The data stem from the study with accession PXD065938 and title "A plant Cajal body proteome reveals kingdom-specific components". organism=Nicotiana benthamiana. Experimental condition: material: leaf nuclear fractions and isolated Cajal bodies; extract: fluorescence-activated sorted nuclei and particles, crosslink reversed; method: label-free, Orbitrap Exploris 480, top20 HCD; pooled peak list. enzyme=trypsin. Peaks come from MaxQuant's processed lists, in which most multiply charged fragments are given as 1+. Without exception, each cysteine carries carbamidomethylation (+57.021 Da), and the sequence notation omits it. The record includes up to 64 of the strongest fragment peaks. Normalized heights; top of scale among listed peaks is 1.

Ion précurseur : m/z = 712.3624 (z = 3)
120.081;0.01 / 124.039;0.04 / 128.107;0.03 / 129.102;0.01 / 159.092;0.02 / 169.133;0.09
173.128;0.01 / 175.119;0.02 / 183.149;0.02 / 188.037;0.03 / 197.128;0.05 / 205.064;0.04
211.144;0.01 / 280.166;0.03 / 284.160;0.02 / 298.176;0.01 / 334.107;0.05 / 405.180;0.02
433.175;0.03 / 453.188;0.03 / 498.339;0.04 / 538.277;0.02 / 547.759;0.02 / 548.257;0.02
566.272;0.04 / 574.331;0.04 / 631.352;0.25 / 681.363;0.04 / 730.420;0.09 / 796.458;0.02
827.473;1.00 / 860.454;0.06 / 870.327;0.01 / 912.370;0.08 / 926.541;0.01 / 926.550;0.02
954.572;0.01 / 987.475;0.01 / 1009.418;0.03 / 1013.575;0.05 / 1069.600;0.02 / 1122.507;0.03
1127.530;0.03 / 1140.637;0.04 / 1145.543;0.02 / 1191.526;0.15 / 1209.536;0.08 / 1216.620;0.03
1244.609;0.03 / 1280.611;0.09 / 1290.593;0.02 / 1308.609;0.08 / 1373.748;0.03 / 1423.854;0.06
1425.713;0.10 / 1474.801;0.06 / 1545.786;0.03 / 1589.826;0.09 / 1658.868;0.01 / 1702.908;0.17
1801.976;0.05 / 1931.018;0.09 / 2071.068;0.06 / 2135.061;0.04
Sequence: unknown
Neutral mass: 2134.065 Da